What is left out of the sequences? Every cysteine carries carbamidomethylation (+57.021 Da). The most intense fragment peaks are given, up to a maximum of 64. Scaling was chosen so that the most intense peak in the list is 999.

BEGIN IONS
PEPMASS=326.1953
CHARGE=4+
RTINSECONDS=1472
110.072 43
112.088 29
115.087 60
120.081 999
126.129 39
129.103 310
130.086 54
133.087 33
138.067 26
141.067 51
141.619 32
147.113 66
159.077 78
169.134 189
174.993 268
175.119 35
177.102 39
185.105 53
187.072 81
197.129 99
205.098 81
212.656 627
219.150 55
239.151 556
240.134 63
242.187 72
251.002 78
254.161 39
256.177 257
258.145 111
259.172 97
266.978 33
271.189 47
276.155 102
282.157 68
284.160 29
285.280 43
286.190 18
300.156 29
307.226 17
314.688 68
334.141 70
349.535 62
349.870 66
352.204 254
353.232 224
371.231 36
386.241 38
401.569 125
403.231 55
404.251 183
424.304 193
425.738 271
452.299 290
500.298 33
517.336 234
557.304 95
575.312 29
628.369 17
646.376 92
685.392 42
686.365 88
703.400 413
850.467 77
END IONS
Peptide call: VRPVFGELKEK, probability 99%
Modified residues: none
Formula: C60H100N16O16
Bonds covered: 10 of 10
From protein: Serine/threonine-protein kinase 25 (STK25, O00506)
Taxon: Homo sapiens
Observed mass: 1300.752 Da
Stretches of unproven order: none
Annotation:
imm. R-17	112.088
imm. F	120.081
y1-18	129.103
y1-17	130.086
y1	147.113
GE-28 internal	159.077
PV-28 internal	169.134
FG-28 internal	177.102
GE internal	187.072
PV internal	197.129
FG internal	205.098
b2-17	239.151
LK internal	242.187
RP internal	254.161
b2	256.177
y2-18	258.145
y4^2	259.172
y2	276.155
y7^3	284.160
GEL internal	300.156
y5-18^2	314.688
FGE internal	334.141
y9^3	349.535
y9^3 iso1	349.870
y6^2	352.204
b3	353.232
ELK internal	371.231
y3-18	386.241
y10^3	401.569
y3	404.251
a4	424.304
y7^2	425.738
b4	452.299
RPVF internal	500.298
y4	517.336
y5-18	628.369
y5	646.376
y6-18	685.392
y6	703.400
y7	850.467

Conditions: Taxonomy: Homo sapiens. The fragments were produced by HCD.